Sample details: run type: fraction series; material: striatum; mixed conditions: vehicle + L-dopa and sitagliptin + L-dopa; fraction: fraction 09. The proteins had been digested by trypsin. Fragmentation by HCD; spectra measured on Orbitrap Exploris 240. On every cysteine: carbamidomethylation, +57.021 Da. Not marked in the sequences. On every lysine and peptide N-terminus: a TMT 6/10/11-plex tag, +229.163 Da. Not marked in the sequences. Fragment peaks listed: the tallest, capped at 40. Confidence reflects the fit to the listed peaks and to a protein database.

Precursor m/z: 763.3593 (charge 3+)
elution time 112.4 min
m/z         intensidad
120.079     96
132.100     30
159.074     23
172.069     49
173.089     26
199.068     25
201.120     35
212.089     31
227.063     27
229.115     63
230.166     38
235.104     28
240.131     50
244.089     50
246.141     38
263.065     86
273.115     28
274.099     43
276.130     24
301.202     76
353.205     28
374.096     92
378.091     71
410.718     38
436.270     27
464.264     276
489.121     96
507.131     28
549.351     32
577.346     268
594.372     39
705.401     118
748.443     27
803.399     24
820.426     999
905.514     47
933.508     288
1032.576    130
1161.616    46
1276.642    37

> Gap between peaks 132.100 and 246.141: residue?
The peaks are 114.041 apart, matching asparagine (N) with residue mass 114.043.

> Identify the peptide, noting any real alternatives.
#1 AYLQDLVEDM[Oxidation]DFQATGNI, probability 99%

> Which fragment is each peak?
132.100 (y(1)), 246.141 (y(2)), 301.202 (b(1)), 464.264 (b(2)), 577.346 (b(3)), 705.401 (b(4)), 820.426 (b(5)), 933.508 (b(6)), 1032.576 (b(7)), 1161.616 (b(8)), 1276.642 (b(9)), 229.115 (y(2)-NH3), 803.399 (b(5)-NH3), 436.270 (a(2)), 549.351 (a(3)), 905.514 (a(6)), 159.074 (int(TG)), 172.069 (int(GN)), 173.089 (int(AT)), 244.089 (int(QD)), 263.065 (int(DM[Oxidation])), 273.115 (int(TGN)), 276.130 (int(FQ)), 378.091 (int(DM[Oxidation]D)), 507.131 (int(EDM[Oxidation]D)), 120.079 (immonium F), 230.166 (intact tag)

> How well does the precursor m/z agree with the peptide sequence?
Expected m/z 763.3700; deviation -14.0 ppm.

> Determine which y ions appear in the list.
y1 and y2.

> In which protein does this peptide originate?
Interferon regulatory factor 3 (Irf3, P70671), residues 402 to 419.

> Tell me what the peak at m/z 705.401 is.
The peak at m/z 705.401 is b(4): the first 4 residues (AYLQ), charge 1+.